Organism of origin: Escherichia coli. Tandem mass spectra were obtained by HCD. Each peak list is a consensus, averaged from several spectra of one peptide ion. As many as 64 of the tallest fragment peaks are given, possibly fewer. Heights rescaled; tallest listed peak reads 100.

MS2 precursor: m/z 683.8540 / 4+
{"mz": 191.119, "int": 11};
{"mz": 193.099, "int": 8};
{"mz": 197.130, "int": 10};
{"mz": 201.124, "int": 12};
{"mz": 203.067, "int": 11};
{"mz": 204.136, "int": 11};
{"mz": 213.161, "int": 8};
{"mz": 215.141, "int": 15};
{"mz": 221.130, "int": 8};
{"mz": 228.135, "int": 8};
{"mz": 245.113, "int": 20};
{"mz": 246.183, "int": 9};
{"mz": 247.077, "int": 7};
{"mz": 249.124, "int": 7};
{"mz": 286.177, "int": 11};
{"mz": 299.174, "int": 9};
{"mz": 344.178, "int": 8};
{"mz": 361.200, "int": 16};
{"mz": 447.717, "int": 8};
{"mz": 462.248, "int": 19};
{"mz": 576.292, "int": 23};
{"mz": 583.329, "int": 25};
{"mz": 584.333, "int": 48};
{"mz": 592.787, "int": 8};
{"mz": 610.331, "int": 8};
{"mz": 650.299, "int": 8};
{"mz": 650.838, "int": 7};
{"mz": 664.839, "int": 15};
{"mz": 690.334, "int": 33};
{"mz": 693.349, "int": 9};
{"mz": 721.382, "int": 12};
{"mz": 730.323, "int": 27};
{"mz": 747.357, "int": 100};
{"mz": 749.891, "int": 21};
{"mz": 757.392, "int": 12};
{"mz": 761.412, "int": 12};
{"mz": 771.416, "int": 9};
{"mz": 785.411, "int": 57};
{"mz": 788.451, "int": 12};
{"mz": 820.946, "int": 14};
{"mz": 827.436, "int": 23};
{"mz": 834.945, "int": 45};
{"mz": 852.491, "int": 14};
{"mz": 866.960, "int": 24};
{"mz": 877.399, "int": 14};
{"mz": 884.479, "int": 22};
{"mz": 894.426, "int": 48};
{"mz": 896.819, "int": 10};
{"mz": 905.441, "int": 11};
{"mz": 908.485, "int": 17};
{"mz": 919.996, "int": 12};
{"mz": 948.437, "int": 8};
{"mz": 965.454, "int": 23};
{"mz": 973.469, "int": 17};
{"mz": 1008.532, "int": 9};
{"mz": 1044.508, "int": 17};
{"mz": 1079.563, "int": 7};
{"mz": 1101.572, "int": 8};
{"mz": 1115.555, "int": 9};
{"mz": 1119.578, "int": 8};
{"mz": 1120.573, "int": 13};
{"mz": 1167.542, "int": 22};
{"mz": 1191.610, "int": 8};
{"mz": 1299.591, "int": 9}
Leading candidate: LATFEAKFPDAHLGAVVAFGNNTWR 98%
Monoisotopic mass: 2731.3871 Da
Bonds covered: 16 of 24
From protein: Dye-decolorizing peroxidase YfeX (yfeX, P76536)
Protein positions: 41-65
Order taken from the database: L1-T3, F4-F8, P9-D10, W24-R25
Annotated peaks:
  361.200 y2
  462.248 y3
  576.292 y4
  690.334 y5
  747.357 y6
  894.426 y7
  447.717 y7^2
  286.177 b3
  908.485 b8
  1120.573 b10
  1191.610 b11
  664.839 b12^2
  721.382 b13^2
  749.891 b14^2
  785.411 b15^2
  834.945 b16^2
  884.479 b17^2
  919.996 b18^2
  730.323 y6-NH3
  877.399 y7-NH3
  948.437 y8-NH3
  221.130 TF-CO internal
  228.135 GAV internal
  249.124 TF internal